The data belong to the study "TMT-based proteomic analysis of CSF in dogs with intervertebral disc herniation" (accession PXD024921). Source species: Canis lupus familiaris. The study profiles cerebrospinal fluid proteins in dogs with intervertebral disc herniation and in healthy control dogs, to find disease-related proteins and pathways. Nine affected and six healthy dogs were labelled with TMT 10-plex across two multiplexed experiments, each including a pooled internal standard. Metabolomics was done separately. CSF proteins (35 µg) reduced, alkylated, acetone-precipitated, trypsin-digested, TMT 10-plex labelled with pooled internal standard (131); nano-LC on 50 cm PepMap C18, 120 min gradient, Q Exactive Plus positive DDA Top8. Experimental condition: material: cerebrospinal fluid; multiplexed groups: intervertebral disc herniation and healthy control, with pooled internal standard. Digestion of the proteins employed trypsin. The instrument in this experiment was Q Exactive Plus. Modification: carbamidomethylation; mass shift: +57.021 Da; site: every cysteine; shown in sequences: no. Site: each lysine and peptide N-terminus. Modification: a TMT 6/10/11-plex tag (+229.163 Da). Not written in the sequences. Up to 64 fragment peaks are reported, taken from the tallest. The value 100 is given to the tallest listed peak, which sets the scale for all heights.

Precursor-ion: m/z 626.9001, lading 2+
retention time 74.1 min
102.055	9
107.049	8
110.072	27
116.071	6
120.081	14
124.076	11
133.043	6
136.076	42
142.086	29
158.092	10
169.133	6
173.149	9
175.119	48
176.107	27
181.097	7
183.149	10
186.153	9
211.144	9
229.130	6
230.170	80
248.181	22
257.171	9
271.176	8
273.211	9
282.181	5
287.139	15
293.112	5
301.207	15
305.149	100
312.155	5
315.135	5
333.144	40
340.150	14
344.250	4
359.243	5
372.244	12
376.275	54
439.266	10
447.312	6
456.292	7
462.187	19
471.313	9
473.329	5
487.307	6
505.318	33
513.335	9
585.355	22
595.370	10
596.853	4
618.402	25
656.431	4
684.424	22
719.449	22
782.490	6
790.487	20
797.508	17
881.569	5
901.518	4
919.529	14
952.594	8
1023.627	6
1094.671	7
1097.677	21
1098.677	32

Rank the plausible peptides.
AAVNVLPLAR
Match confidence: very high
Other possibilities: none close

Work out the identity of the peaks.
y(1) +R at 175.119, y(3) +LA at 359.243, y(4) +P at 456.292, y(7) +NVL at 782.490, y(9) +AV at 952.594, b(1) +A at 301.207, b(2) +A at 372.244, b(3) +V at 471.313, b(4) +N at 585.355, b(5) +V at 684.424, b(6) +L at 797.508, y(1)-NH3 at 158.092, y(2)-NH3 at 229.130, y(4)-NH3 at 439.266, a(1) at 273.211, a(2) at 344.250, a(5) at 656.431, int PLA at 282.181, whole tag at 230.170

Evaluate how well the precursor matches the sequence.
That is an error of -0.8 ppm, since the calculated m/z is 626.9006.

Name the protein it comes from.
Pregnancy zone protein-like (LOC611458, A0A8P0NTM6), residues 701 to 710.

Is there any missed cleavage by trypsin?
Missed sites: 0.